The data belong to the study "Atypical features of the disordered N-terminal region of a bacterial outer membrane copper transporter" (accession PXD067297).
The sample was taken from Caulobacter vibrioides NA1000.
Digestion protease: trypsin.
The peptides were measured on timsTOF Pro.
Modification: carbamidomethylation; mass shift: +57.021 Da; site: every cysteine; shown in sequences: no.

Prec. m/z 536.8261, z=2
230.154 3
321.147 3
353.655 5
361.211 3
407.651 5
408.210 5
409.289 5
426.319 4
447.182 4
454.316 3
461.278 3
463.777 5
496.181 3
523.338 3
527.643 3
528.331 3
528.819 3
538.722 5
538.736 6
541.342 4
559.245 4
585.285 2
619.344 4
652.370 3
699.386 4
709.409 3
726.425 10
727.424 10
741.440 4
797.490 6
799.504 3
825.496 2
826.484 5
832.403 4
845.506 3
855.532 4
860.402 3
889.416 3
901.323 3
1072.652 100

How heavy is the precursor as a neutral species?
The neutral mass is 1071.638 Da, from (m/z − 1.00728) × 2.

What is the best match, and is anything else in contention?
RVVVSAGGVTK (confidence 99%)

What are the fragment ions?
230.154 -> y2-H2O+, 426.319 -> a4+, 454.316 -> b4+, 461.278 -> y5+, 463.777 -> b10++, 523.338 -> b5-H2O+, 541.342 -> b5+, 619.344 -> y7+, 709.409 -> b8-NH3+, 726.425 -> b8+, 825.496 -> b9+, 1072.652 -> precursor+

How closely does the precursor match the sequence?
A theoretical m/z of 536.8273 puts the error at -2.2 ppm.

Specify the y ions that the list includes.
y5 and y7.